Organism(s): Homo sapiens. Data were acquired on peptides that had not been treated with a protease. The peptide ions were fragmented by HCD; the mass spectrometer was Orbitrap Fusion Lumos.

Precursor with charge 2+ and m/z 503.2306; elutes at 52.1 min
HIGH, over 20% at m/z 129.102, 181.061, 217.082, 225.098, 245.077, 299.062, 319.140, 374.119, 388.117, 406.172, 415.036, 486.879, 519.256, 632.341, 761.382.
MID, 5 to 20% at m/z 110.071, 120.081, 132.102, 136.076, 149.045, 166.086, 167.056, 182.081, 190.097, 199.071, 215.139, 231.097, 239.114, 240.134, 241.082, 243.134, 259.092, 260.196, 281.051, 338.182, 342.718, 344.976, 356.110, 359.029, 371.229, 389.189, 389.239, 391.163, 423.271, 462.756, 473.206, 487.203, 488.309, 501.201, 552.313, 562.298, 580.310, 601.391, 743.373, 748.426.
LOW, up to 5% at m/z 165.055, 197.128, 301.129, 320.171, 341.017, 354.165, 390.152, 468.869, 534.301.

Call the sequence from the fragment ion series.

Neutral precursor mass: 1004.447 Da, from m/z 503.2306 at charge 2+.

y series, read from the C-terminus, starting from water plus a proton (19.018):
y1 182.081: +163.063 = Y
y2 319.140: +137.059 = H
y3 406.172: +87.032 = S
y4 519.256: +113.084 = L/I
y5 632.341: +113.085 = L/I
y6 761.382: +129.041 = E
Mass difference, last y ion to MH+: 244.07 = maybe D + E, or M(+15.99) + P; order not shown

b ions, from the N-terminus, starting at a proton (1.007):
b2 245.077: +244.070 = maybe D + E, or M(+15.99) + P; order not shown
b3 374.119: +129.042 = E
b4 487.203: +113.084 = L/I

So far the sequence reads [gap 244.070]ELLSHY, with masses in place of the unread parts. L = Leu or Ile.

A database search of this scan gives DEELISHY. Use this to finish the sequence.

244.070 = DE (calculated 244.070)
Total: 1004.445 Da calculated, 1004.447 Da from the precursor.

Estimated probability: 99%
Fragment annotation: 110.071 is imm. H; 136.076 is imm. Y; 182.081 is y1; 215.139 is EL-CO internal; 217.082 is a2; 225.098 is SH internal; 231.097 is EE-CO internal; 241.082 is EE-H2O internal; 243.134 is EL internal; 245.077 is b2; 259.092 is EE internal; 301.129 is y2-H2O; 319.140 is y2; 320.171 is ISH-H2O internal; 338.182 is ISH internal; 356.110 is b3-H2O; 374.119 is b3; 406.172 is y3; 487.203 is b4; 519.256 is y4; 632.341 is y5; 743.373 is y6-H2O; 761.382 is y6